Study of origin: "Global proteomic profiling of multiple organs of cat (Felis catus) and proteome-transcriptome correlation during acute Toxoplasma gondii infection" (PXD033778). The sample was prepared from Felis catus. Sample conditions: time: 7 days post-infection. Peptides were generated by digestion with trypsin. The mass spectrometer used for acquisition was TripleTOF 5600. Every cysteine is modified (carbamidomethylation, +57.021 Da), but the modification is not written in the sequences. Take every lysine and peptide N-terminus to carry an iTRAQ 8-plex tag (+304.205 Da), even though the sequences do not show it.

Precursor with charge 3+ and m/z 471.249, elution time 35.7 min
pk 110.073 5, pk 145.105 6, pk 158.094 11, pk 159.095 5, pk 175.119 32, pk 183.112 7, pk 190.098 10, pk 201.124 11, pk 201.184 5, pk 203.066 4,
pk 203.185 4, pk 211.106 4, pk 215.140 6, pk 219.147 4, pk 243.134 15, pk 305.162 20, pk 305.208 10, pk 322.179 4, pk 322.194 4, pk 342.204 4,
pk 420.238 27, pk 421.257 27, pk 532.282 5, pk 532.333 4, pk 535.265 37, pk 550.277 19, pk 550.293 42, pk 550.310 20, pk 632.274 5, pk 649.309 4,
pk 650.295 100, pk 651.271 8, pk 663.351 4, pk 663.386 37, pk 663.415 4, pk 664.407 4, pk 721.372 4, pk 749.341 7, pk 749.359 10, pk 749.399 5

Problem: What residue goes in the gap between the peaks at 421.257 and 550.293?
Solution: The peaks are 129.036 apart, matching glutamate (E) with residue mass 129.043.

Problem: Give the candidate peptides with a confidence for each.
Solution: DDDVIEVFR
Posterior probability: 99%

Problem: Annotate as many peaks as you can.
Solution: 650.295 b3, 550.293 y4, 535.265 b2, 663.386 y5, 175.119 y1, 421.257 y3, 420.238 b1, 305.162 y2-NH3, 243.134 internal IE, 158.094 y1-NH3, 749.359 b4, 215.140 internal IE-CO, 532.282 y4-H2O, 632.274 b3-H2O, 322.194 y2, 721.372 a4, 342.204 internal VIE

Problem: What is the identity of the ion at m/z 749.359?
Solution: For m/z 749.359, the assignment is b4: the first 4 residues (DDDV), charge 1+.